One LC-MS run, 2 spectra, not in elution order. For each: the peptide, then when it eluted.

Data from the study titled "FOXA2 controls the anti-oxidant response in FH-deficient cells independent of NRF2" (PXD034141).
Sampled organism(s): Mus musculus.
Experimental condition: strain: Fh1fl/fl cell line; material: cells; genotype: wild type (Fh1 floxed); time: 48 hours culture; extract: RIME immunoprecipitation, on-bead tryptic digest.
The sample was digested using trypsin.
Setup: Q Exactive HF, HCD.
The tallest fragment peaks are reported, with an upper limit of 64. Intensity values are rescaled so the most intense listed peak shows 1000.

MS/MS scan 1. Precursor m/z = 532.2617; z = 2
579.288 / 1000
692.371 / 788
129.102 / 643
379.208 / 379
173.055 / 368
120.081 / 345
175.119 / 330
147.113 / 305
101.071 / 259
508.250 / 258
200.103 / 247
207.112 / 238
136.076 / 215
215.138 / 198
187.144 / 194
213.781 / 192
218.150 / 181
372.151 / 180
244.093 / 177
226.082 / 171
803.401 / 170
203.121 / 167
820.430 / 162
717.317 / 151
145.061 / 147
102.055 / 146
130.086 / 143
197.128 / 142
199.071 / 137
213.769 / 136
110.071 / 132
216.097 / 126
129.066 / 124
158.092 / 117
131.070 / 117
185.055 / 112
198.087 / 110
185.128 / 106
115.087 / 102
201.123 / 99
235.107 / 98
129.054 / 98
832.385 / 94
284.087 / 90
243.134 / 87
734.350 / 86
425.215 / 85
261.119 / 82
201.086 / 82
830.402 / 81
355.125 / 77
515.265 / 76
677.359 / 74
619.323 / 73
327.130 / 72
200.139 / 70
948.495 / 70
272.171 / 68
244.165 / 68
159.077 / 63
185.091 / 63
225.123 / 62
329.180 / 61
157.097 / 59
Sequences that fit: {"N(deam)GAQIAEGFR": "98%"}
Peaks accounted for: {"101.071": "Q immonium", "102.055": "E immonium", "120.081": "F immonium", "129.066": "internal-GA", "145.061": "a2", "158.092": "y1-NH3", "173.055": "b2", "175.119": "y1", "185.128": "internal-IA", "200.103": "internal-AQ", "201.086": "internal-AE", "216.097": "a3", "226.082": "b3-H2O", "244.093": "b3", "355.125": "b4-NH3", "372.151": "b4", "379.208": "y3", "508.250": "y4", "579.288": "y5", "692.371": "y6", "803.401": "y7-NH3", "820.430": "y7", "948.495": "y9"}
RT: 47.5 min

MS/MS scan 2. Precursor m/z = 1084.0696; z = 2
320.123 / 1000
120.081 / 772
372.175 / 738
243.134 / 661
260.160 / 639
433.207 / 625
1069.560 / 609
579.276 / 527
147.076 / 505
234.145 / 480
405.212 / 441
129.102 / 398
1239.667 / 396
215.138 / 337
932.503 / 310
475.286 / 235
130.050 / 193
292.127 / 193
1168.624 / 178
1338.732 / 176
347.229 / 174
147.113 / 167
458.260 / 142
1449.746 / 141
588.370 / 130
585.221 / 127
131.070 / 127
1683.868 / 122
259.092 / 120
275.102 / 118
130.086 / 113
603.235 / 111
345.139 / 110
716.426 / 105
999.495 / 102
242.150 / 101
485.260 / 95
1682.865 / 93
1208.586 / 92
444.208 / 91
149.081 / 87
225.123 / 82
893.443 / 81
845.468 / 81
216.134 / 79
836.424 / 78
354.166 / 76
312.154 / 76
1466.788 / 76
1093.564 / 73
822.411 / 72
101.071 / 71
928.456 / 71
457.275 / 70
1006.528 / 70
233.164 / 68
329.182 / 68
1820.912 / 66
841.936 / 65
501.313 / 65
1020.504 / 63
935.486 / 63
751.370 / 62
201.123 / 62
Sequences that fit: {"IEELN(deam)TQVAVHSEQIQISK": "90%"}
Peaks accounted for: {"101.071": "Q immonium", "129.102": "y1-H2O", "130.086": "y1-NH3", "147.113": "y1", "201.123": "internal-IS", "215.138": "a2", "216.134": "y2-H2O", "225.123": "b2-H2O", "234.145": "y2", "242.150": "internal-QI", "243.134": "b2", "259.092": "internal-EE", "329.182": "internal-TQV", "345.139": "internal-N(deam)TQ", "347.229": "y3", "354.166": "b3-H2O", "372.175": "b3", "444.208": "internal-N(deam)TQV", "457.275": "y4-H2O", "458.260": "y4-NH3", "475.286": "y4", "485.260": "b4", "588.370": "y5", "716.426": "y6", "841.936": "y15(2+)", "845.468": "y7", "928.456": "b8", "932.503": "y8", "999.495": "b9", "1069.560": "y9", "1168.624": "y10", "1239.667": "y11", "1338.732": "y12", "1466.788": "y13", "1682.865": "y15", "1683.868": "y15 isotope", "1820.912": "b16"}
RT: 50.8 min